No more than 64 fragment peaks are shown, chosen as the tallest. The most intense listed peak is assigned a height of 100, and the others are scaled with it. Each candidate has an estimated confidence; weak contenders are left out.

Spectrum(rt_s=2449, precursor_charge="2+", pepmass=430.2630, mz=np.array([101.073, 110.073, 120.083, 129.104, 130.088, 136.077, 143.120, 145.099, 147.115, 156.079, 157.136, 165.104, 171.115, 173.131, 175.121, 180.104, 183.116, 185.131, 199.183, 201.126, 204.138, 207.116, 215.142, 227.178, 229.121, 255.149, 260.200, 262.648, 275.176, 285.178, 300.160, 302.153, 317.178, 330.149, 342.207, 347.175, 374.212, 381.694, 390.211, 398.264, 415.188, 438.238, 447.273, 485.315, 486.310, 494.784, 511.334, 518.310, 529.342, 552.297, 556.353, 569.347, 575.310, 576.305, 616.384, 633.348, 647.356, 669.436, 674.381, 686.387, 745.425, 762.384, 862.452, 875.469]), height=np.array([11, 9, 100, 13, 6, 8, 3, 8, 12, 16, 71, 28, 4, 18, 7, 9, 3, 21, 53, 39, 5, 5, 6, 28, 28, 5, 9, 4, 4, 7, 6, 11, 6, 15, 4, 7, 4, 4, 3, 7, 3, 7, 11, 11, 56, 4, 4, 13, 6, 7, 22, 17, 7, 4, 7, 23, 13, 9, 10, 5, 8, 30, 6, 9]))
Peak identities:
y(1) +R: 175.121
y(4) +PTL: 486.310
y(5) +M(ox): 633.348
y(5)++: 317.178
b(2) +LL: 227.178
b(3) +M(ox): 374.212
y(5)-CH4SO: 569.347
y(5)-CH4SO++: 285.178
a(2): 199.183
precursor-CH4SO++: 398.264
Proposed peptide: LLM(ox)PTLR
Estimated probability: 0.80
Other candidates: other (prob. 0.20)

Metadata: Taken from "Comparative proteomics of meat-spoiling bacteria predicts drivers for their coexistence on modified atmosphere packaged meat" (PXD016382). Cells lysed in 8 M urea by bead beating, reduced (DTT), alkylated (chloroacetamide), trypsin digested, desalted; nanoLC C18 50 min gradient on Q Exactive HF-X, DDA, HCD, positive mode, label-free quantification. Conditions of this sample: material: bacterial cells; medium: meat simulation medium; time: exponential growth phase. Proteolysis was carried out with trypsin. Measured on Q Exactive HF-X (HCD).